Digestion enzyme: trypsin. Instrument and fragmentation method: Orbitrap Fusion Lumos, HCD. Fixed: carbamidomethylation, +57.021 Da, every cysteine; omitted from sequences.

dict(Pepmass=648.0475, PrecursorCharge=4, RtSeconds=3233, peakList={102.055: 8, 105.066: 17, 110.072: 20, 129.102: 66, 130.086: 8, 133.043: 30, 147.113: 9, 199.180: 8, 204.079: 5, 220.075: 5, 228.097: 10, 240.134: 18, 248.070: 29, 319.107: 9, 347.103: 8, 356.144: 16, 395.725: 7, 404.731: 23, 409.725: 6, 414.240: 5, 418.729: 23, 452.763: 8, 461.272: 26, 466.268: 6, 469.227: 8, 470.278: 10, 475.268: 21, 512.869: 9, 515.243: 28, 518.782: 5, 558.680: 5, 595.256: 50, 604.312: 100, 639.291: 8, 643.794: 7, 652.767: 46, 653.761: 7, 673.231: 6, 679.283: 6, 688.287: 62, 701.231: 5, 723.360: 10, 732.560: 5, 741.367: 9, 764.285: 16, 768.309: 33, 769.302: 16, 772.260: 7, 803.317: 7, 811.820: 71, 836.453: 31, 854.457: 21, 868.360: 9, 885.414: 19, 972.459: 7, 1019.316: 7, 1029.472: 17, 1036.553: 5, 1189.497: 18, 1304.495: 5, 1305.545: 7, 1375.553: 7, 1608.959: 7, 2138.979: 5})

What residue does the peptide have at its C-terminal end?
Lysine (K)

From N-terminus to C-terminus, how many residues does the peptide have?
Number of residues: 23.

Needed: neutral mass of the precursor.
2588.161 Da, obtained as 4 × (m/z − 1.00728).

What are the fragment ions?
102.055 [a1] | 110.072 [imm. H] | 129.102 [y1-H2O] | 130.086 [y1-NH3] | 133.043 [imm. C(cam)] | 147.113 [y1] | 220.075 [internal-SC-CO] | 240.134 [b2-H2O] | 248.070 [internal-SC] | 319.107 [internal-SCA] | 347.103 [internal-CAD] | 356.144 [internal-PEE] | 418.729 [b7-H2O²⁺] | 466.268 [b4-NH3] | 469.227 [internal-PEEL] | 475.268 [b8-H2O²⁺] | 515.243 [y10²⁺] | 518.782 [b9-H2O²⁺] | 595.256 [y11²⁺] | 604.312 [y5] | 643.794 [precursor-NH3⁴⁺] | 652.767 [y12²⁺] | 679.283 [y13-H2O²⁺] | 688.287 [y13²⁺] | 723.360 [b6-H2O] | 741.367 [b6] | 768.309 [y14²⁺] | 803.317 [y15-NH3²⁺] | 811.820 [y15²⁺] | 836.453 [b7-H2O] | 854.457 [b7] | 868.360 [y16²⁺] | 885.414 [y8] | 972.459 [y9] | 1029.472 [y10] | 1036.553 [b9-H2O] | 1189.497 [y11] | 1375.553 [y13]

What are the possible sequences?
EKKPEELLSCADCGSSGHPSCLK
Assignment confidence: 0.99
Lower-ranked matches: n/a